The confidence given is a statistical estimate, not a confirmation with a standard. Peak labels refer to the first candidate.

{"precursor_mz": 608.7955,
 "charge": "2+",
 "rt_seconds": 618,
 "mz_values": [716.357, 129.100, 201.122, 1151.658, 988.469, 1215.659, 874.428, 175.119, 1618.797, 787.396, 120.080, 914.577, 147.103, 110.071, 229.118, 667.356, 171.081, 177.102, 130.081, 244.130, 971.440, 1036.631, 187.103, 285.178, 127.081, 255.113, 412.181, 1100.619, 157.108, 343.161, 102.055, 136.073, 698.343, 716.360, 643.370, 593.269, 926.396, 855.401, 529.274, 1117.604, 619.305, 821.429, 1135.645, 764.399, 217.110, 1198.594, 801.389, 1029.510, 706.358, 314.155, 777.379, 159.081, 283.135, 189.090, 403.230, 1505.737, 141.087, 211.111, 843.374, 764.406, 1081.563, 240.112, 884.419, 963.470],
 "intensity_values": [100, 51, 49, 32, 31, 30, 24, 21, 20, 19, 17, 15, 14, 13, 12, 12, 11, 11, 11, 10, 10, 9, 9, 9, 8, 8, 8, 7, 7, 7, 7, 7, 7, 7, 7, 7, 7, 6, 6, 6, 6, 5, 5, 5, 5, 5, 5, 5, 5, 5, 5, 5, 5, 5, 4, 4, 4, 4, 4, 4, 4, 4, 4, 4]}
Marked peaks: 175.119 y1 +R; 403.230 y3 +ID; 619.305 y5 +SE; 716.357 y6 +P; 787.396 y7 +A; 874.428 y8 +S; 988.469 y9 +N; 229.118 b2 +DI; 343.161 b3 +N; 157.108 y1-18; 698.343 y6-18; 971.440 y9-17; 211.111 b2-18; 412.181 b4-18; 201.122 a2; 102.055 immonium E
Suggested sequence: DINSAPSEIDR (firm, 99%)
Formula: C49H81N15O21; Intensity explained: 41%; Backbone bonds with an ion: 7 of 10; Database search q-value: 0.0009; Neutral mass: 1215.576 Da; Termini: one end was not made by the enzyme; Order taken from the database: D1-I2, S7-E8, I9-D10

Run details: Digestion of the proteins employed trypsin.